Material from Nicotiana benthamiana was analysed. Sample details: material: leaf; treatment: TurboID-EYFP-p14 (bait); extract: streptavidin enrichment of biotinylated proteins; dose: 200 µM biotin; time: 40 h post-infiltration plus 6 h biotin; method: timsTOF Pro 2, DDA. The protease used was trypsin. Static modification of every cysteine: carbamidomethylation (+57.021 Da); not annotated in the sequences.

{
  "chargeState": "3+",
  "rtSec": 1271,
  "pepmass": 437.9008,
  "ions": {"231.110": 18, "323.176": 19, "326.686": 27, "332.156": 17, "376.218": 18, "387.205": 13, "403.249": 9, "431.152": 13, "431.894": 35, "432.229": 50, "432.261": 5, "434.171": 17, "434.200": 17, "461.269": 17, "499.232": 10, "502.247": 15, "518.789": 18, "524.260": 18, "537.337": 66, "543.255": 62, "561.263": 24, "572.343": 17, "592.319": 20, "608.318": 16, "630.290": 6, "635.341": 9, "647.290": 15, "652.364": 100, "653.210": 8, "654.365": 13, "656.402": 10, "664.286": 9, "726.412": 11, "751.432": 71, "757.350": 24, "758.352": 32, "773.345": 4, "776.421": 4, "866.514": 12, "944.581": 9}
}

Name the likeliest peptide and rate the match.
QFN(deam)GLVDVYKK, probability 0.98

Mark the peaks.
y5++ = 326.69; y6++ = 376.22; b4-NH3 = 431.15; prec-H2O+++ = 431.89; prec-NH3+++ = 432.23; y8++ = 461.27; y9++ = 518.79; y4 = 537.34; b5-H2O = 543.26; b5 = 561.26; y10++ = 592.32; y5-NH3 = 635.34; y5 = 652.36; y6 = 751.43; b7-H2O = 757.35

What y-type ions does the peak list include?
y4, y5, y6, y8, y9 and y10.